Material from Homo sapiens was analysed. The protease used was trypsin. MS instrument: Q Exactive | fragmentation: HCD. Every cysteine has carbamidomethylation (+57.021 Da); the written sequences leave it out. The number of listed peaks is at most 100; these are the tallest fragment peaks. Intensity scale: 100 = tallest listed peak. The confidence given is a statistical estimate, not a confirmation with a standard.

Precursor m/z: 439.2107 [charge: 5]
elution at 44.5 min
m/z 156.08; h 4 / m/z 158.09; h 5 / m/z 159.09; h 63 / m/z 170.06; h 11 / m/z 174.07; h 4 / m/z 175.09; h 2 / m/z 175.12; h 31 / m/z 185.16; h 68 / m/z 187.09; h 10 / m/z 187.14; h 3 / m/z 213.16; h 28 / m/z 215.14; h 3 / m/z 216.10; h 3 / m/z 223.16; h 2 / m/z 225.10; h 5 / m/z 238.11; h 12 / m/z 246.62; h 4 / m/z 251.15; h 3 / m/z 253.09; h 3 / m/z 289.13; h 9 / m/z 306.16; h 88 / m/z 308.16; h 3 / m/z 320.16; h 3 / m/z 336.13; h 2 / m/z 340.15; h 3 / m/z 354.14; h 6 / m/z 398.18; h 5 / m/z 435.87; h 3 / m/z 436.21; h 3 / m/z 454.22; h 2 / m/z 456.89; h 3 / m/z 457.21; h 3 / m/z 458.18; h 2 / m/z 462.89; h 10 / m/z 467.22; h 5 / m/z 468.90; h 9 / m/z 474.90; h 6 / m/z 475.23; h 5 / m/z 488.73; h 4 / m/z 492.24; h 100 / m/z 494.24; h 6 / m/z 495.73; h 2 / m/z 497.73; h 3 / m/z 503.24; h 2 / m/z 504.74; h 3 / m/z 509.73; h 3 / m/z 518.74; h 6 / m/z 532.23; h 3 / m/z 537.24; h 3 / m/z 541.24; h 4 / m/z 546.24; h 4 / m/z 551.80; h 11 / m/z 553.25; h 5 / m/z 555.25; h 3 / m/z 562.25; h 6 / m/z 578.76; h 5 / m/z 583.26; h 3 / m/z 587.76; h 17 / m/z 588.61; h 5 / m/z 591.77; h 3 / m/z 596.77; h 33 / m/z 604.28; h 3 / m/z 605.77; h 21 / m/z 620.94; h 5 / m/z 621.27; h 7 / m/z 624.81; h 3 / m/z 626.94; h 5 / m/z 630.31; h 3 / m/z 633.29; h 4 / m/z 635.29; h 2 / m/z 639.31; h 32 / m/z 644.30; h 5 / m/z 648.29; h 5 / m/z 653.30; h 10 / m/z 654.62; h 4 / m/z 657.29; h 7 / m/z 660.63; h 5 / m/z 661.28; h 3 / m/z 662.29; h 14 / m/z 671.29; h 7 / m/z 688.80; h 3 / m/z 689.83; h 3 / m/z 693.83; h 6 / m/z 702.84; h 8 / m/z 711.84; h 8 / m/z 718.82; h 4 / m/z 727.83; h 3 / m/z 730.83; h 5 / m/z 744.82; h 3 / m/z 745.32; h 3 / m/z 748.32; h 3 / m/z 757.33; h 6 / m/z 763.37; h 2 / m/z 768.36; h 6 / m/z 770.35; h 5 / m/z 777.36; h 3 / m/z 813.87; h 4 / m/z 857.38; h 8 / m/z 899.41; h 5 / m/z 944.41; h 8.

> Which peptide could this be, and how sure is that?
VLTN[Deamidated]HIHTGHHSSMFWMR, probability 95%

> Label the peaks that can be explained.
492.24 -> y3 | 306.16 -> y2 | 185.16 -> a2 | 159.09 -> imm. W | 639.31 -> y4 | 175.12 -> y1 | 213.16 -> b2 | 238.11 -> y3-NH3++ | 289.13 -> y2-NH3 | 702.84 -> b13-H2O++ | 857.38 -> y6 | 944.41 -> y7 | 711.84 -> b13++ | 757.33 -> y12++ | 474.90 -> b13+++ | 768.36 -> b14-H2O++ | 354.14 -> int TN[Deamidated]H | 467.22 -> int LTN[Deamidated]H | 626.94 -> y15+++ | 225.10 -> int HS | 660.63 -> y16+++ | 770.35 -> y5 | 158.09 -> y1-NH3 | 588.61 -> y14+++ | 813.87 -> y13++ | 541.24 -> y8++ | 246.62 -> y3++ | 187.14 -> int LT-CO | 777.36 -> b14++ | 215.14 -> int LT | 251.15 -> int HI | 688.80 -> y11++ | 320.16 -> y4++ | 253.09 -> int N[Deamidated]H | 532.23 -> y8-H2O++ | 624.81 -> b11++ | 748.32 -> y12-H2O++ | 336.13 -> int TN[Deamidated]H-H2O | 223.16 -> int HI-CO

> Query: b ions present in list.
b2, b11, b13 and b14.

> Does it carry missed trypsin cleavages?
None.